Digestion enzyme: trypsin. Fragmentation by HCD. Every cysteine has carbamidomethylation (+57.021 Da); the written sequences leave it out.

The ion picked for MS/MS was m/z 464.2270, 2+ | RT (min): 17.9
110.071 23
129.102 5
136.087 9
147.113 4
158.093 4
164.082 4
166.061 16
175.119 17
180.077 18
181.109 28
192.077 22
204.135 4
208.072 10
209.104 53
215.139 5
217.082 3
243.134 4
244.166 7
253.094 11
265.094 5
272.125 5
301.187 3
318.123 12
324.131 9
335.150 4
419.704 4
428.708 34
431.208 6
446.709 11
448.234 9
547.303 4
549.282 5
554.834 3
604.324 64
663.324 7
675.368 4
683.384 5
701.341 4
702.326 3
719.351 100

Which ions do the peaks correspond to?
{"175.119": "y1", "335.150": "y2", "448.234": "y3", "547.303": "y4", "604.324": "y5", "719.351": "y6", "428.708": "y7²⁺", "209.104": "b2", "324.131": "b3", "158.093": "y1-NH3", "318.123": "y2-NH3", "431.208": "y3-NH3", "701.341": "y6-H2O", "702.326": "y6-NH3", "419.704": "y7-H2O²⁺", "181.109": "a2", "253.094": "internal-HD", "272.125": "internal-DGV", "110.071": "Imm-H"}

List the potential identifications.
AHDGVLCR
Match confidence: almost certain, 99%
Next best: nothing close

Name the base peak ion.
The identity of the m/z 719.351 peak is y6: the last 6 residues (DGVLCR), charge 1+.